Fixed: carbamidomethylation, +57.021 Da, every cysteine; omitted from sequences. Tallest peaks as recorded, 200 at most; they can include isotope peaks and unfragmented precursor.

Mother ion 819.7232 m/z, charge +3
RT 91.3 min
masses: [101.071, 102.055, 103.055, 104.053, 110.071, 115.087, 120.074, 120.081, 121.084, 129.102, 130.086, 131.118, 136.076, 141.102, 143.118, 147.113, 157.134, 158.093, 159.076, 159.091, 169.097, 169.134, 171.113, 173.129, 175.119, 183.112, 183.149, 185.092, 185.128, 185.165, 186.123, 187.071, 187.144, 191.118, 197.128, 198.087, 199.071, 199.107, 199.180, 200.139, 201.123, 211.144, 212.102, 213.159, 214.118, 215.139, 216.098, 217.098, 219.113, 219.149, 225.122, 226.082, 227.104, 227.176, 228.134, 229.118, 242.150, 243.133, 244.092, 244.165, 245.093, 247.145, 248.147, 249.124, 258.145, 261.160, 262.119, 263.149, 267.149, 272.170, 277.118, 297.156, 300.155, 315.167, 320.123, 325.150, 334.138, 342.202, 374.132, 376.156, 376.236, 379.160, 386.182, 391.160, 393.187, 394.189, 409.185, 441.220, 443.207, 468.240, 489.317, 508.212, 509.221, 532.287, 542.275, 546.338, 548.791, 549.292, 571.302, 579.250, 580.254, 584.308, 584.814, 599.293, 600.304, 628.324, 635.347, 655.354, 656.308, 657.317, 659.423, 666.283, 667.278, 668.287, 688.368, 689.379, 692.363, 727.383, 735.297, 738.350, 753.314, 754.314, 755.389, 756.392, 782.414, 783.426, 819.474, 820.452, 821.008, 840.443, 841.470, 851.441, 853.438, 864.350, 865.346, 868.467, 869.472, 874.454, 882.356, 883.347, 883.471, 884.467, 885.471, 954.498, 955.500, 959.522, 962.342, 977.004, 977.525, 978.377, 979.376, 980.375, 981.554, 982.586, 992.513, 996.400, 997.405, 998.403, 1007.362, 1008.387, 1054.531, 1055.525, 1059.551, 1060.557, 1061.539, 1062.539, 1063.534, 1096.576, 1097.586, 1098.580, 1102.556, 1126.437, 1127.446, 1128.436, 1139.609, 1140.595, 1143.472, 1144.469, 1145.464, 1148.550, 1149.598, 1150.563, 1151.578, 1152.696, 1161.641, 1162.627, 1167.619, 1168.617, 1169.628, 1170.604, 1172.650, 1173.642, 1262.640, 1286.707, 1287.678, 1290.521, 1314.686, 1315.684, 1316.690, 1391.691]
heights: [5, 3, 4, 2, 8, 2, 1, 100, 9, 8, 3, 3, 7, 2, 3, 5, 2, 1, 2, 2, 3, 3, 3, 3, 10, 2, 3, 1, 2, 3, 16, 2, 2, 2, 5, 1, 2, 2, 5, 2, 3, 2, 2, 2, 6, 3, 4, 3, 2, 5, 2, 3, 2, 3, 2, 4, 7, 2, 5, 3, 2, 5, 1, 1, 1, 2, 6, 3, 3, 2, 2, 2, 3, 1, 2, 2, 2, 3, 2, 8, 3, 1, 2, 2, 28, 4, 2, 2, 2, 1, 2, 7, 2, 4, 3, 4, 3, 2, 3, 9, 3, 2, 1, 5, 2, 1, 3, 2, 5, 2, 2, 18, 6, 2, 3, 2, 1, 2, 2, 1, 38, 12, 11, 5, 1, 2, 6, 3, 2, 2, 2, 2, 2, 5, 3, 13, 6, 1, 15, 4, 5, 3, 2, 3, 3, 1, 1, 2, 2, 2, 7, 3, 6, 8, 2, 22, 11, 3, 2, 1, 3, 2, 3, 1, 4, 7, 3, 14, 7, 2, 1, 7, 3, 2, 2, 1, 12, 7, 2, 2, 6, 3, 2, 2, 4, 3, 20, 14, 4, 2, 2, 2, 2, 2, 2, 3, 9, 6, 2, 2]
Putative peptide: NVTFHGVLLDAFFNESSADW(diox)R - 90%
PTMs: dioxidation on W20
Backbone bonds with an ion: 18 of 20
From protein: Fatty acid synthase (FASN, P49327)
Protein positions: 1788-1808
Taxon: Homo sapiens
Fragment matches: y1+ +R 175.119, y2+ +W(diox) 393.187, y3+ +D 508.212, y4+ +A 579.250, y5+ +S 666.283, y6+ +S 753.314, y7+ +E 882.356, y8+ +N 996.400, y9+ +F 1143.472, b2+ +NV 214.118, b3+ +T 315.167, b5+ +FH 599.293, b6+ +G 656.308, b7+ +V 755.389, b8+ +L 868.467, b9+ +L 981.554, b10+ +D 1096.576, b10++ 548.791, b11+ +A 1167.619, b11++ 584.308, b12+ +F 1314.686, y1-NH3+ 158.093, y2-NH3+ 376.156, y6-H2O+ 735.297, y7-H2O+ 864.350, y8-NH3+ 979.376, y9-NH3+ 1126.437, b3-H2O+ 297.156, b7-NH3+ 738.350, b8-NH3+ 851.441, b11-H2O+ 1149.598, a2+ 186.123, a5+ 571.302, a6+ 628.324, a7+ 727.383, internal SA 159.076, internal VT-CO 173.129, internal VT-H2O 183.112, internal VL-CO 185.165, internal DA 187.071, internal AF-CO 191.118, internal LL-CO 199.180, internal VT 201.123, internal VL 213.159, internal NE-CO 216.098, internal AF 219.113, internal NE-H2O 226.082, internal LL 227.176, internal LD 229.118, internal NE 244.092, internal TF 249.124, internal FN 262.119, internal LDA 300.155, internal DAF 334.138, internal LLD 342.202, internal TFH 386.182, internal FNE 391.160, internal FFN 409.185, internal FHGV 441.220, imm(E) 102.055, imm(H) 110.071, imm(F) 120.081, imm(W) 159.091, imm(F) 13C 121.084, y2+ 13C 394.189, y3+ 13C 509.221, b10++ 13C 549.292, y4+ 13C 580.254, b11++ 13C 584.814, b6+ 13C 657.317, y6+ 13C 754.314, b7+ 13C 756.392, y7-H2O+ 13C 865.346, b8+ 13C 869.472, y8-NH3+ 13C 980.375, y8+ 13C 997.405, y8+ 13C2 998.403, b10+ 13C 1097.586, b10+ 13C2 1098.580, y9-NH3+ 13C 1127.446, y9+ 13C 1144.469, y9+ 13C2 1145.464, b11+ 13C 1168.617, b11+ 13C2 1169.628, b12+ 13C 1315.684, b12+ 13C2 1316.690

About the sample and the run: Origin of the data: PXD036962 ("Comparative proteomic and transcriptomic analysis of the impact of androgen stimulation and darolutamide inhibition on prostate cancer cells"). The biological material was derived from Homo sapiens. Sample details: strain: VCaP; material: prostate cancer cell line. Protease for the digest: trypsin. Which instrument and fragmentation? Q Exactive Plus and HCD.